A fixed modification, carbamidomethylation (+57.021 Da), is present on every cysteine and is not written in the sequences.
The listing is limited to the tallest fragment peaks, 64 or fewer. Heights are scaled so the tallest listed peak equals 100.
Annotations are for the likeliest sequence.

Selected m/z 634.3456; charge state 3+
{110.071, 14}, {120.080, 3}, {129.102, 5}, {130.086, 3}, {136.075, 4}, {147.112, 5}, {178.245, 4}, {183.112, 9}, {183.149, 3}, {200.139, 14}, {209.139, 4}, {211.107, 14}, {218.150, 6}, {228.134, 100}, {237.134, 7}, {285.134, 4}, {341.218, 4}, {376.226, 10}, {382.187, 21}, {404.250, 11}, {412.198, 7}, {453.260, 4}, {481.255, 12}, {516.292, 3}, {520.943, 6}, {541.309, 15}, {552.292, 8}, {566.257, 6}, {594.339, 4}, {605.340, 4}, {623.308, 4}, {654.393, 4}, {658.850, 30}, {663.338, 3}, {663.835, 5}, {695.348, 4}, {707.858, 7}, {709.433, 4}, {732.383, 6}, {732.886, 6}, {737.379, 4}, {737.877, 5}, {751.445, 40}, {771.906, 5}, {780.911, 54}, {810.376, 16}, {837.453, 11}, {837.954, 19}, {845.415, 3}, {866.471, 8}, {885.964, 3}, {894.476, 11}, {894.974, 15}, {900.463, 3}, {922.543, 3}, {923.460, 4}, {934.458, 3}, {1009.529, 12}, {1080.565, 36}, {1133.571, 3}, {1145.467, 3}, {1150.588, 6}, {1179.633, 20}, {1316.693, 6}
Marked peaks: 110.071 (immonium H); 120.080 (immonium F); 129.102 (y1-H2O); 130.086 (y1-NH3); 147.112 (y1); 200.139 (a2); 209.139 (int(HV-CO)); 211.107 (b2-NH3); 218.150 (y2); 228.134 (b2); 237.134 (int(HV)); 285.134 (int(FH)); 341.218 (b3); 376.226 (y7++); 382.187 (int(PFH)); 404.250 (y4); 481.255 (int(PFHV)); 520.943 (y14+++); 541.309 (y5); 552.292 (int(PFHVA)); 605.340 (int(PLHSVA)); 654.393 (y6); 658.850 (y12++); 695.348 (int(PFHVAE(me))); 732.383 (y13++); 732.886 (y13++ 13C); 751.445 (y7); 771.906 (y14-H2O++); 780.911 (y14++); 837.453 (y15++); 837.954 (y15++ 13C); 866.471 (y8); 885.964 (y16-NH3++); 894.476 (y16++); 894.974 (y16++ 13C); 1009.529 (y9); 1080.565 (y10); 1133.571 (b10-NH3); 1150.588 (b10); 1179.633 (y11); 1316.693 (y12)
Best candidate: INIPFHVAE(me)DPLHSVAK
Confidence: 90%
Formula: C88H137N23O24; Precursor error: -3.0 ppm; Share of listed intensity explained: 83%; Cleavages seen: 15 of 16; From protein: Cell shape-determining protein MreB (mreB, A0A0S3ULS5); Position in protein: 319-335

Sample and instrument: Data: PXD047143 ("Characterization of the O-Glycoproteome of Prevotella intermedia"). The specimen is from Prevotella intermedia ATCC 25611 = DSM 20706. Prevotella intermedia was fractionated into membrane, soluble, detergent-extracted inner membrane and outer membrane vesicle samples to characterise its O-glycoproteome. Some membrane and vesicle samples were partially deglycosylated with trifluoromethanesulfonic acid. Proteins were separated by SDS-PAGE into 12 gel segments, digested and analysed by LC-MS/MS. Recorded for this sample: strain: ATCC 25611. The proteins were cleaved with trypsin. MS used: Orbitrap Fusion Lumos.